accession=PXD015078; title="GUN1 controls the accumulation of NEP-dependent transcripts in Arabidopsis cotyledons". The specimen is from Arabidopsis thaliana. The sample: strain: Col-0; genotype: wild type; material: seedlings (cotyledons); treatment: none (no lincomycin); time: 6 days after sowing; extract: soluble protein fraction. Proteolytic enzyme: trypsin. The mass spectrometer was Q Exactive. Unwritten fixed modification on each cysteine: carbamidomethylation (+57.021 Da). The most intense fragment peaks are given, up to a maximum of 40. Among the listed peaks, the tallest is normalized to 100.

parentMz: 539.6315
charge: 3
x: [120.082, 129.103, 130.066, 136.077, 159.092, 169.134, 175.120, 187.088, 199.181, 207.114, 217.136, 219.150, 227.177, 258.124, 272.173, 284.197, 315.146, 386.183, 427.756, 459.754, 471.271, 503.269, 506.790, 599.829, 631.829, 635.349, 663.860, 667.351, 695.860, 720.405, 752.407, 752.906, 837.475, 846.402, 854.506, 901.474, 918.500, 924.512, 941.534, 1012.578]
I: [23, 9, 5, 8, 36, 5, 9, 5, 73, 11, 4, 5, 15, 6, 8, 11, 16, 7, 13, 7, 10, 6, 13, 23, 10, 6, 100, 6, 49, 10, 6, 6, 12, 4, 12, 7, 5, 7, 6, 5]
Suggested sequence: LIGAWASPFVM[+15.9949]RPR (prob. 99%)
Modifications: oxidation on M11
Mass error: +4.3 ppm
Observed mass: 1615.873 Da
Order taken from the database: W5-A6, P8-R12
Peak annotations: 175.12 -> y_1, 272.17 -> y_2, 918.50 -> y_7, 459.75 -> y_7++, 503.27 -> y_8++, 631.83 -> y_10++, 667.35 -> y_11++, 695.86 -> y_12++, 752.41 -> y_13++, 227.18 -> b_2, 284.20 -> b_3, 854.51 -> y_7-CH4SO, 901.47 -> y_7-NH3, 427.76 -> y_7-CH4SO++, 941.53 -> y_8-CH4SO, 471.27 -> y_8-CH4SO++, 1012.58 -> y_9-CH4SO, 599.83 -> y_10-CH4SO++, 635.35 -> y_11-CH4SO++, 663.86 -> y_12-CH4SO++, 720.41 -> y_13-CH4SO++, 199.18 -> a_2, 258.12 -> int(AW), 315.15 -> int(GAW), 386.18 -> int(GAWA), 120.08 -> immonium F, 159.09 -> immonium W, 752.91 -> y_13++ 13C